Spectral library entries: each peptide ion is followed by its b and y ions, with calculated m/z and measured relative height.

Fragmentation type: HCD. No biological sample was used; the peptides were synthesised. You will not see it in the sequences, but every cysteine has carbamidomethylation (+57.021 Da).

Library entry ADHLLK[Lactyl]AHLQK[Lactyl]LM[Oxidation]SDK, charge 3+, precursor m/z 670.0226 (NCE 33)
147.1128 466 y1
187.0713 32 b2
262.1397 70 y2
324.1302 999 b3
349.1718 234 y3
437.2143 277 b4
479.7589 172 b8(2+)
496.2072 119 y4
550.2984 156 b5
594.3081 124 y9(2+)
600.3302 100 b10(2+)
609.2913 126 y5
629.8267 80 y10(2+)
700.3882 186 b11(2+)
729.8847 130 y11(2+)
750.4145 88 b6
756.9303 45 b12(2+)
786.4267 463 y12(2+)
809.4073 194 y6
821.4516 182 b7
842.9688 373 y13(2+)
937.4659 138 y7
958.5105 35 b8
1050.5499 204 y8
1071.5946 46 b9
1187.6089 94 y9
1199.6531 40 b10
1258.6460 80 y10
1399.7692 33 b11

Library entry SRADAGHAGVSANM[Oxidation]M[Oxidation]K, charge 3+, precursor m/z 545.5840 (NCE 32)
147.1128 172 y1
244.1404 126 b2
279.6352 55 b6(2+)
294.1482 45 y2
348.1646 999 b7(2+)
383.6832 659 b8(2+)
412.1939 380 b9(2+)
430.2045 242 b4
441.1836 161 y3
461.7281 149 b10(2+)
501.2416 43 b5
505.2441 40 b11(2+)
558.2631 294 b6
597.7842 188 b13(2+)
626.2637 31 y5
695.3220 64 b7
713.2957 264 y6
869.3856 106 y8
922.4490 32 b10
940.4227 110 y9

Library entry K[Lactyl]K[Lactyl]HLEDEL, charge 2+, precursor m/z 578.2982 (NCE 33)
132.1019 349 y1
261.1445 24 y2
326.1949 61 b4(2+)
376.1714 16 y3
390.7162 243 b5(2+)
401.2395 147 b2
448.2296 999 b6(2+)
512.7509 132 b7(2+)
538.2984 750 b3
651.3824 313 b4
755.3570 23 y6
780.4250 393 b5
895.4520 744 b6
955.4731 13 y7
1024.4945 490 b7

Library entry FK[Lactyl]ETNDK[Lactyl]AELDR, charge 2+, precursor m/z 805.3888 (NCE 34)
175.1190 475 y1
290.1459 87 y2
348.1918 497 b2
403.2299 194 y3
477.2344 211 b3
532.2725 163 y4
603.3097 220 y5
803.4258 439 y6
918.4527 173 y7
1032.4956 297 y8
1133.5433 695 y9
1262.5859 999 y10

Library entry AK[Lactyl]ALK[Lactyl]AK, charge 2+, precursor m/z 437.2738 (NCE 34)
147.1128 99 y1
218.1499 207 y2
272.1605 407 b2
343.1976 155 b3
401.7553 103 y6(2+)
418.2660 399 y3
456.2816 91 b4
531.3501 317 y4
602.3872 999 y5
656.3978 9 b5
802.5033 84 y6

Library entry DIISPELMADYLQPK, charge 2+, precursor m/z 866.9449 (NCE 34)
147.1128 844 y1
229.1183 999 b2
244.1656 816 y2
342.2024 421 b3
429.2344 288 b4
648.3715 190 y5
763.3985 206 y6
834.4356 227 y7
1207.6028 231 y10
1304.6555 277 y11
1391.6875 312 y12

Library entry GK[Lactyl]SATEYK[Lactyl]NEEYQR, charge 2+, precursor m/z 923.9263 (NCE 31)
175.1190 999 y1
258.1448 701 b2
303.1775 195 y2
345.1768 522 b3
416.2140 12 b4
466.2408 312 y3
517.2617 72 b5
595.2834 220 y4
601.2778 15 y8(2+)
646.3043 39 b6
665.7991 8 y9(2+)
716.3230 31 y10(2+)
724.3260 184 y5
751.8416 12 y11(2+)
795.3575 8 y12(2+)
838.3690 657 y6
1038.4851 525 y7
1123.5266 8 b9
1201.5483 693 y8
1330.5909 238 y9
1381.6118 8 b11
1431.6387 281 y10
1502.6758 135 y11
1589.7078 356 y12

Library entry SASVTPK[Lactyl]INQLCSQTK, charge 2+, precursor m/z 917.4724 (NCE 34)
147.1128 314 y1
159.0764 688 b2
246.1084 999 b3
248.1605 425 y2
345.1768 208 b4
376.2191 137 y3
446.2245 361 b5
463.2511 560 y4

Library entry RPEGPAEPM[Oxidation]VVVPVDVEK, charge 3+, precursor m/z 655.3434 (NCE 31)
147.1128 223 y1
245.6290 21 y4(2+)
254.1611 87 b2
269.1426 53 b5(2+)
276.1554 82 y2
304.6612 13 b6(2+)
343.6896 15 y6(2+)
369.1825 111 b7(2+)
375.2238 162 y3
417.7089 142 b8(2+)
440.2252 31 b4
490.2508 171 y4
491.2266 354 b9(2+)
540.7607 52 b10(2+)
565.8099 37 y10(2+)
590.2950 22 b11(2+)
608.3151 147 b6
614.3363 283 y11(2+)
686.3719 912 y6
714.3762 15 y13(2+)
737.3577 999 b7
785.4404 511 y7
791.4133 301 y15(2+)
834.4105 9 b8
844.9374 31 b16(2+)
884.5088 284 y8
981.4459 88 b9
983.5771 86 y9
1080.5143 139 b10

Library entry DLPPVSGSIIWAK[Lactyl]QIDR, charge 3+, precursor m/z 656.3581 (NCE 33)
175.1190 436 y1
229.1183 189 b2
266.1479 28 y4(2+)
290.1459 163 y2
326.1711 75 b3
366.2060 74 y5(2+)
401.7245 41 y6(2+)
403.2299 162 y3
494.7642 81 y7(2+)
531.2885 347 y4
731.4046 586 y5
753.3777 60 b8
802.4418 974 y6
821.4516 61 y14(2+)
839.4642 42 b15(2+)
866.4618 55 b9
869.9780 325 y15(2+)
988.5211 999 y7
1101.6051 220 y8
1214.6892 49 y9
1445.7747 161 y12
1544.8431 34 y13